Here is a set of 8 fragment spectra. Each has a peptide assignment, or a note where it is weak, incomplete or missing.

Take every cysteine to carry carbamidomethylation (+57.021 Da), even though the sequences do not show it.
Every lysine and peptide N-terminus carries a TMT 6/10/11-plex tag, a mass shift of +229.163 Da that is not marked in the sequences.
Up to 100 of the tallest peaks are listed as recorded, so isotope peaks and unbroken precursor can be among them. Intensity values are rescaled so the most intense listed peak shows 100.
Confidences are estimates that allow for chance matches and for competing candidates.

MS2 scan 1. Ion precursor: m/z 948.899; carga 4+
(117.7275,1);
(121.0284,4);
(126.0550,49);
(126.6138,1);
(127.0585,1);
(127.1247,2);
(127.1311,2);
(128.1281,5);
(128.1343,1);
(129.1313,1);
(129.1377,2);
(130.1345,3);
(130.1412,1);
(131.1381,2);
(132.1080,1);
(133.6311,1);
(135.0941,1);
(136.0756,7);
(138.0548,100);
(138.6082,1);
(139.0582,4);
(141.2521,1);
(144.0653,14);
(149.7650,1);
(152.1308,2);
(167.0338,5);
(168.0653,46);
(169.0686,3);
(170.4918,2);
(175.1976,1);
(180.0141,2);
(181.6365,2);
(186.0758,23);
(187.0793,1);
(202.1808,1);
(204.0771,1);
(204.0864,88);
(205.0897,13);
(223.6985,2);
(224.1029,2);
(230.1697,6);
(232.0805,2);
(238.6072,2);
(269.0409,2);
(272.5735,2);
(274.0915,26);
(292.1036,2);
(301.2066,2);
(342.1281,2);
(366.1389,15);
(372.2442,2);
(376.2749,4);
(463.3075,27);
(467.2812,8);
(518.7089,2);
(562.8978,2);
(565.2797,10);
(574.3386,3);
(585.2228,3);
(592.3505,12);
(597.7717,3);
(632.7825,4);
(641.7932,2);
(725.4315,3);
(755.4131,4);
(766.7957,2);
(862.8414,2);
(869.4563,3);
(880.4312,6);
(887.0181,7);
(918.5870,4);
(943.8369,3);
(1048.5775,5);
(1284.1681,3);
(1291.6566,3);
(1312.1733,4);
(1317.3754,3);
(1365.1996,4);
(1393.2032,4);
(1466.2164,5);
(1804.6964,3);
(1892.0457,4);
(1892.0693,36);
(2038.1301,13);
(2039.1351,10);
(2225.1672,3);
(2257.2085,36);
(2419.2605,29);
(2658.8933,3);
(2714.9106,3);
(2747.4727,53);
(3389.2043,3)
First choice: GY(+79.97)NHGQGSYSYSNSYNSPGGGGGSDYNYESK via the M+1 peak, 0.15; GYNHGQGSY(+79.97)SYSNSYNSPGGGGGSDYNYESK via the M+1 peak, 0.15; GYNHGQGSYSY(+79.97)SNSYNSPGGGGGSDYNYESK via the M+1 peak, 0.05
Localization is not certain.
Assignments, taking the likeliest candidate: 376.2749: y1, 463.3075: y2, 592.3505: y3, 755.4131: y4, 869.4563: y5, 862.8414: b13 2+, 574.3386: y3-H2O, 136.0756: Y immonium, 230.1697: whole tag, 127.1247: reporter ion, 127.1311: reporter ion, 128.1281: reporter ion, 128.1343: reporter ion, 129.1313: reporter ion, 129.1377: reporter ion, 130.1345: reporter ion, 130.1412: reporter ion, 131.1381: reporter ion

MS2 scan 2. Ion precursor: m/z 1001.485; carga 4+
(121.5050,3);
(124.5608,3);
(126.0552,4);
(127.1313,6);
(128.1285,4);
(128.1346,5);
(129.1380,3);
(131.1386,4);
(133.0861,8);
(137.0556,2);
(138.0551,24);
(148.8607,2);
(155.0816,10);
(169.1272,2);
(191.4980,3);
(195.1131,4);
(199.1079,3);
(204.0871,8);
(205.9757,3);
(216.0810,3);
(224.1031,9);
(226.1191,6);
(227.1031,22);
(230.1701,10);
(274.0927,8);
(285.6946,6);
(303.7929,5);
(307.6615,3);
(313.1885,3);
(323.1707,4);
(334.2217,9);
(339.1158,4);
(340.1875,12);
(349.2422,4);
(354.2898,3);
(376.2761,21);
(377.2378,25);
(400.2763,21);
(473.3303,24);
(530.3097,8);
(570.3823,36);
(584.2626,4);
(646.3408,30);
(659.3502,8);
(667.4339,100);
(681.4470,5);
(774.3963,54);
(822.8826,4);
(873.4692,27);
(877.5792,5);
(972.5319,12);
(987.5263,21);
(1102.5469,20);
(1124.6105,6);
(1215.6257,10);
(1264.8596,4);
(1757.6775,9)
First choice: FPGDQVVNGAGPELSTGPSPGS(+79.97)PTLDIDQSIEQLNR via the M+1 peak, 0.35; FPGDQVVNGAGPELSTGPS(+79.97)PGSPTLDIDQSIEQLNR via the M+1 peak, 0.30; FPGDQVVNGAGPELS(+79.97)TGPSPGSPTLDIDQSIEQLNR via the M+1 peak, 0.10; FPGDQVVNGAGPELSTGPSPGSPT(+79.97)LDIDQSIEQLNR via the M+1 peak, 0.05
Localization is not certain.
Assignments, taking the likeliest candidate: 530.3097: y4, 659.3502: y5, 987.5263: y8, 1102.5469: y9, 1215.6257: y10, 377.2378: b1, 646.3408: b4, 774.3963: b5, 873.4692: b6, 972.5319: b7, 349.2422: a1, 226.1191: AGP internal, 313.1885: VVN internal, 340.1875: PEL internal, 230.1701: whole tag, 127.1313: reporter ion, 128.1285: reporter ion, 128.1346: reporter ion, 129.1380: reporter ion, 131.1386: reporter ion

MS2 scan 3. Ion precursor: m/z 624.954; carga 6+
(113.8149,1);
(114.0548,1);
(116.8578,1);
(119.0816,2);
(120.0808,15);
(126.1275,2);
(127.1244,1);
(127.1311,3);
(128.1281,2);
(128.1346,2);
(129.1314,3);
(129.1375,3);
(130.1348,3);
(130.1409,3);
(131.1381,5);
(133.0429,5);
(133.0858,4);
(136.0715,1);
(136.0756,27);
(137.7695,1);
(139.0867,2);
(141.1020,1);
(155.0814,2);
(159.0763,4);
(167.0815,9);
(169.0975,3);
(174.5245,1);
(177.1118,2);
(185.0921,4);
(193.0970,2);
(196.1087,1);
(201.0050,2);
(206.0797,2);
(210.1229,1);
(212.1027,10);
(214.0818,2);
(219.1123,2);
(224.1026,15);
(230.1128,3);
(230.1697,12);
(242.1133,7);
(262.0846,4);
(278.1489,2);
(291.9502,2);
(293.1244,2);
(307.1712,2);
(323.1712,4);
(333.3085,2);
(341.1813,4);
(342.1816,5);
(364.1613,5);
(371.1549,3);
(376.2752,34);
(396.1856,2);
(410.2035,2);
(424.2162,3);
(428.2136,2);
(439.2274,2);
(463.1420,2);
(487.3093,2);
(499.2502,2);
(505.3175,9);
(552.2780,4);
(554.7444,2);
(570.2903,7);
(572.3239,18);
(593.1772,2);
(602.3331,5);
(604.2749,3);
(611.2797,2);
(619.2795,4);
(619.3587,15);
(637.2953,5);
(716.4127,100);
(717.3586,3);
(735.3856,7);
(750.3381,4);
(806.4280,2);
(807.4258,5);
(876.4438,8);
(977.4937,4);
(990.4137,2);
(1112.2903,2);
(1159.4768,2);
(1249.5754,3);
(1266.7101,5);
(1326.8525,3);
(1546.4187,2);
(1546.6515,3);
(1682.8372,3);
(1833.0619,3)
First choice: WSDM(+15.99)EDRHGGCHGHYVHGICIYGNGDLK, 0.30
Assignments: 376.2752: y1, 133.0429: C(cam) immonium, 136.0756: Y immonium, 230.1697: whole tag, 126.1275: reporter ion, 127.1244: reporter ion, 127.1311: reporter ion, 128.1281: reporter ion, 128.1346: reporter ion, 129.1314: reporter ion, 129.1375: reporter ion, 130.1348: reporter ion, 130.1409: reporter ion, 131.1381: reporter ion

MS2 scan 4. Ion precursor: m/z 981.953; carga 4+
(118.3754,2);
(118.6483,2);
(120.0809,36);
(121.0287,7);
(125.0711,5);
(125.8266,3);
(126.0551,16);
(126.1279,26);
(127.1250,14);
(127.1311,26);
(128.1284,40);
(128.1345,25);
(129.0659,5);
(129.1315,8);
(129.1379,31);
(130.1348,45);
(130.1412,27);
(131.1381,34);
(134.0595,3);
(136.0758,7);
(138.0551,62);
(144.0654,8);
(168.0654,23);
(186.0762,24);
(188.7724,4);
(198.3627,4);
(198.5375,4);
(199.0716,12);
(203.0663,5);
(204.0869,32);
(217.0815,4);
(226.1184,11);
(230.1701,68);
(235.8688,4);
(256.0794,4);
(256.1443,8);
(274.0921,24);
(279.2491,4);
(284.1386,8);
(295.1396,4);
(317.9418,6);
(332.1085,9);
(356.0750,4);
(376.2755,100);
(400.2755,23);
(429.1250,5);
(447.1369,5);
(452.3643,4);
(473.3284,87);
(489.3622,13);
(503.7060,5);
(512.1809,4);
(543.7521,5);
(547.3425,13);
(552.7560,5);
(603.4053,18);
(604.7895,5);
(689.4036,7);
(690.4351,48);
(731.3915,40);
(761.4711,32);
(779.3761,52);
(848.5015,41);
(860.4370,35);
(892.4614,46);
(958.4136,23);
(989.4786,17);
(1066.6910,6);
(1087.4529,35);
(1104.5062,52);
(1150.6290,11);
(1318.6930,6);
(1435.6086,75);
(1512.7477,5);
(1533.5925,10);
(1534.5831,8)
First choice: SEGFELY(+79.97)NNSTQN(+0.98)GSPESPQLPWAEYSEPK, 0.25; SEGFELYNNSTQNGSPESPQLPWAEY(+79.97)SEPK via the M+1 peak, 0.10; SEGFELY(+79.97)NNSTQNGSPESPQLPWAEYSEPK via the M+1 peak, 0.05
Assignments, taking the likeliest candidate: 376.2755: y1, 473.3284: y2, 689.4036: y4, 779.3761: b5, 892.4614: b6, 120.0809: F immonium, 136.0758: Y immonium, 230.1701: whole tag, 126.1279: reporter ion, 127.1250: reporter ion, 127.1311: reporter ion, 128.1284: reporter ion, 128.1345: reporter ion, 129.1315: reporter ion, 129.1379: reporter ion, 130.1348: reporter ion, 130.1412: reporter ion, 131.1381: reporter ion

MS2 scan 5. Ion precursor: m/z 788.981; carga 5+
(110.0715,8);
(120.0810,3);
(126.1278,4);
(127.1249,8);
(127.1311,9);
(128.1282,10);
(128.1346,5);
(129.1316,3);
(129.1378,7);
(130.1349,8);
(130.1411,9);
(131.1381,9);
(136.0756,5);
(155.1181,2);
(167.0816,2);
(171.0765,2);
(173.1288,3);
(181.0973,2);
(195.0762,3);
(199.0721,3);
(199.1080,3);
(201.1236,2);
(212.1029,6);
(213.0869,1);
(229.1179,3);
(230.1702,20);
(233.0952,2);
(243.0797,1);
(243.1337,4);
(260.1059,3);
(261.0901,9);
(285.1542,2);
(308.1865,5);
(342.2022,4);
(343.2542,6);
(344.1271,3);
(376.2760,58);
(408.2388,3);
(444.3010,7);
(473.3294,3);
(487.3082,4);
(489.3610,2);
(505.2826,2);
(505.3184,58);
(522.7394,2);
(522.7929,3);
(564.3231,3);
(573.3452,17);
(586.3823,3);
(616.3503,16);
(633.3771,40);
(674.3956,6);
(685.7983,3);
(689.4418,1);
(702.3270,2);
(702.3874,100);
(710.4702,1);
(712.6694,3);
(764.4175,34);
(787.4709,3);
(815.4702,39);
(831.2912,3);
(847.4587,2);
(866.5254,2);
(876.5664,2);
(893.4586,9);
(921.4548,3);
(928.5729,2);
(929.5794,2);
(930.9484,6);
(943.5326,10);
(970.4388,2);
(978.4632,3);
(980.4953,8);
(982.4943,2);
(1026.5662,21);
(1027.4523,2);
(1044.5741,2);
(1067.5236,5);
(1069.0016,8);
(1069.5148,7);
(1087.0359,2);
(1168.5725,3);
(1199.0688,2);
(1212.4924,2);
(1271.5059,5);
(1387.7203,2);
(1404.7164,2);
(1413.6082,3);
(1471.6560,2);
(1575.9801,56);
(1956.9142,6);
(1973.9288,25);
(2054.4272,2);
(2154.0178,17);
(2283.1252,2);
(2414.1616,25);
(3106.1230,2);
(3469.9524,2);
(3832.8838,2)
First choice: LTEELQTVEN(+0.98)GYHDNPTLEVMETSSEMQEK, 0.95
Molecular formula: C161[13C]8H268N38[15N]2O63S2; Cleavages seen: 18 of 29
Assignments: 376.2760: y1, 505.3184: y2, 633.3771: y3, 764.4175: y4, 893.4586: y5, 980.4953: y6, 1067.5236: y7, 1168.5725: y8, 343.2542: b1, 444.3010: b2, 573.3452: b3, 702.3874: b4, 815.4702: b5, 943.5326: b6, 1044.5741: b7, 1387.7203: b10, 1973.9288: b15, 2414.1616: b19, 487.3082: y2-H2O, 616.3503: y3-NH3, 308.1865: y3-H2O 2+, 1026.5662: b7-H2O, 1956.9142: b15-NH3, 978.4632: b15-H2O 2+, 2154.0178: b17-H2O, 1199.0688: b19-NH3 2+, 674.3956: a4, 787.4709: a5, 173.1288: TV-CO internal, 181.0973: PT-H2O internal, 199.1080: PT internal, 201.1236: TV internal, 212.1029: NP internal, 229.1179: VE internal, 233.0952: ME-CO internal, 243.0797: ME-H2O internal, 243.1337: EL internal, 260.1059: MQ internal, 261.0901: ME internal, 342.2022: LEV internal, 110.0715: H immonium, 136.0756: Y immonium, 230.1702: whole tag, 126.1278: reporter ion, 127.1249: reporter ion, 127.1311: reporter ion, 128.1282: reporter ion, 128.1346: reporter ion, 129.1316: reporter ion, 129.1378: reporter ion, 130.1349: reporter ion, 130.1411: reporter ion, 131.1381: reporter ion

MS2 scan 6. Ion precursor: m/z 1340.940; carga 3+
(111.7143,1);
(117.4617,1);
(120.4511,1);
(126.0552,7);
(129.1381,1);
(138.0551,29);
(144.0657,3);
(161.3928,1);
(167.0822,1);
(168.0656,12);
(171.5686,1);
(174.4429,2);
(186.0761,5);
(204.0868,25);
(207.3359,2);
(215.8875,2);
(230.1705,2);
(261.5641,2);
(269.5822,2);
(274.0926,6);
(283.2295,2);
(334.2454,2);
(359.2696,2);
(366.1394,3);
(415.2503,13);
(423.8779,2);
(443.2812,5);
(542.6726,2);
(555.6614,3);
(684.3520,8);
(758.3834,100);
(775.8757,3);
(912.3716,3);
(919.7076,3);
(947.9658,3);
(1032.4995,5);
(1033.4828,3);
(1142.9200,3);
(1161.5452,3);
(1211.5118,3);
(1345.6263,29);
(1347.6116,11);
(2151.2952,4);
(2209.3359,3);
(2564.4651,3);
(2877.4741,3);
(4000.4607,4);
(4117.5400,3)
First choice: GQPGNAYDGAGQPSAAYLSM(+15.99)SQGAVANANST(+79.97)PPPYER via the M+1 peak, 0.40; GQPGNAYDGAGQPSAAYLSM(+15.99)SQGAVANANS(+79.97)TPPPYER via the M+1 peak, 0.10
Localization is not certain.
Assignments, taking the likeliest candidate: 758.3834: y6, 1211.5118: y10, 415.2503: b2, 1032.4995: b8, 1345.6263: b12, 1161.5452: y22-H3PO4 2+, 230.1705: whole tag, 129.1381: reporter ion

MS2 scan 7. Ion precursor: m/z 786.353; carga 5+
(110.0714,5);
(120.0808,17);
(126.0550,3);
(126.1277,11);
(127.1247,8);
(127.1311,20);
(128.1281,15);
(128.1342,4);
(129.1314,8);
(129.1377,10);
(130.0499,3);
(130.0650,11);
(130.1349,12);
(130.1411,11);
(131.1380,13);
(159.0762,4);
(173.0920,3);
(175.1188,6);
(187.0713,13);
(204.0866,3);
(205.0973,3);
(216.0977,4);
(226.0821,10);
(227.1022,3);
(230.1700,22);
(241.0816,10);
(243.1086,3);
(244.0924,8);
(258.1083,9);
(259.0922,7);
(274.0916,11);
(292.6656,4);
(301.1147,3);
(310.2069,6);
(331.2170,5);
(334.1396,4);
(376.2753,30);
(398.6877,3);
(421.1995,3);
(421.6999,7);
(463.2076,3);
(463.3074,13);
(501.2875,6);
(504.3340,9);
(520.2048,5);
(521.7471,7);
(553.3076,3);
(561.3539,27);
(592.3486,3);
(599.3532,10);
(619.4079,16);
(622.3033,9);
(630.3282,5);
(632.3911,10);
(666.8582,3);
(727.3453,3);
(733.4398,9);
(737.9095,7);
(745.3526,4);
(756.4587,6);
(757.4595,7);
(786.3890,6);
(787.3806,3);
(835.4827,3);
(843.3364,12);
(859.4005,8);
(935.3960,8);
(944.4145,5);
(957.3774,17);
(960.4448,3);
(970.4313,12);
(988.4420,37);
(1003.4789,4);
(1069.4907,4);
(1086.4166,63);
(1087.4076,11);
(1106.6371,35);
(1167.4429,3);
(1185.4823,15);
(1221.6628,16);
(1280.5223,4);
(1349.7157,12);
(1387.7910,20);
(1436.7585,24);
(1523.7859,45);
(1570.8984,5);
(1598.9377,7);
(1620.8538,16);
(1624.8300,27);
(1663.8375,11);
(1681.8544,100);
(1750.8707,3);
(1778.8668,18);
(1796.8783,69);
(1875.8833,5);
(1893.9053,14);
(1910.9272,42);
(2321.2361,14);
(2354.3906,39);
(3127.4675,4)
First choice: TT(+79.97)SEDNEVFGEADANQNN(+0.98)GTSSQDTAVTDSKR, 0.85
Molecular formula: C149[13C]8H250N43[15N]2O70P; Cleavages seen: 17 of 31
Assignments: 175.1188: y1, 619.4079: y3, 310.2069: y3 2+, 835.4827: y5, 1106.6371: y8, 1221.6628: y9, 1349.7157: y10, 1436.7585: y11, 1523.7859: y12, 1624.8300: y13, 1681.8544: y14, 1796.8783: y15, 1910.9272: y16, 331.2170: b1, 843.3364: b5, 957.3774: b6, 1086.4166: b7, 1185.4823: b8, 1663.8375: y14-H2O, 1778.8668: y15-H2O, 1893.9053: y16-NH3, 501.2875: b3-H3PO4, 630.3282: b4-H3PO4, 745.3526: b5-H3PO4, 859.4005: b6-H3PO4, 988.4420: b7-H3PO4, 159.0762: GT internal, 173.0920: TA internal, 187.0713: GE internal, 205.0973: FG internal, 216.0977: SQ internal, 226.0821: NE-H2O internal, 243.1086: NQ internal, 244.0924: NE internal, 258.1083: GEA internal, 301.1147: DAN internal, 334.1396: FGE internal, 120.0808: F immonium, 230.1700: whole tag, 126.1277: reporter ion, 127.1247: reporter ion, 127.1311: reporter ion, 128.1281: reporter ion, 128.1342: reporter ion, 129.1314: reporter ion, 129.1377: reporter ion, 130.1349: reporter ion, 130.1411: reporter ion, 131.1380: reporter ion

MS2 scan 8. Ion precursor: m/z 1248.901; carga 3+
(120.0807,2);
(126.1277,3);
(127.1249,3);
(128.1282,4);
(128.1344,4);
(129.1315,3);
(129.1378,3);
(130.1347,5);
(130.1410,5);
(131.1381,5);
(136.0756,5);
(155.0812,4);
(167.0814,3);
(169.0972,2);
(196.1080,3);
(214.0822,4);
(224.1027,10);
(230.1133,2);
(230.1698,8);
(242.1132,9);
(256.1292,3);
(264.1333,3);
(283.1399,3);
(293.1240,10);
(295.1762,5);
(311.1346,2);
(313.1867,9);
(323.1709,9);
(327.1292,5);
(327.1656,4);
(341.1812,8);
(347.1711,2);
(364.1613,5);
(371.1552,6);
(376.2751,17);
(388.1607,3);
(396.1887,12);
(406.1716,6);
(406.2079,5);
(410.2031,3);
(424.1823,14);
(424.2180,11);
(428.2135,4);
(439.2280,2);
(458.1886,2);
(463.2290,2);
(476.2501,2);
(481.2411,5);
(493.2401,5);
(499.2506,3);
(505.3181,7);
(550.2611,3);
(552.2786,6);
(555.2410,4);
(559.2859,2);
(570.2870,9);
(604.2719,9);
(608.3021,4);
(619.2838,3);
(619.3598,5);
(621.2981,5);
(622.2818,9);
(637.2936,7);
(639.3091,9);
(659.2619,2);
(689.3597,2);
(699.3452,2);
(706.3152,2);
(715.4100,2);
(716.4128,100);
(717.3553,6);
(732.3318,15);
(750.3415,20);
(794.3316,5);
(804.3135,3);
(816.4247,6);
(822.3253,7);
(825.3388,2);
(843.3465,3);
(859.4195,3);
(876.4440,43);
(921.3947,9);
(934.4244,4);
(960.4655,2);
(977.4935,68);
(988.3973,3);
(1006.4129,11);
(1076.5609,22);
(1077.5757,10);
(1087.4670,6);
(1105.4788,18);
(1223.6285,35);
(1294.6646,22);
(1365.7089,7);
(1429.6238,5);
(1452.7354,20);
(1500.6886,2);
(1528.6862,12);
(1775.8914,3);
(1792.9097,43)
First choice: GLCRCRWSHAVCGTDGHT(+79.97)YANVCALQAASR via the M+1 peak, 0.20; HGTTHGQTGDTSGHS(+79.97)QSGHGQSTQSGSSTTGRRR, 0.15; GLCRCRWSHAVCGT(+79.97)DGHTYANVCALQAASR via the M+1 peak, 0.15; GLCRCRWS(+79.97)HAVCGTDGHTYANVCALQAASR via the M+1 peak, 0.05
Assignments, taking the likeliest candidate: 716.4128: b4, 876.4440: b5, 859.4195: b5-NH3, 136.0756: Y immonium, 230.1698: whole tag, 126.1277: reporter ion, 127.1249: reporter ion, 128.1282: reporter ion, 128.1344: reporter ion, 129.1315: reporter ion, 129.1378: reporter ion, 130.1347: reporter ion, 130.1410: reporter ion, 131.1381: reporter ion

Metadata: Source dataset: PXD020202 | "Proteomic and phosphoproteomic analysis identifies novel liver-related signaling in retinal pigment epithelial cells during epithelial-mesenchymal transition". organism=Homo sapiens. Proteolytic enzyme: trypsin. These spectra were measured on Q Exactive. Note that fragments of known charge are reported as if singly charged.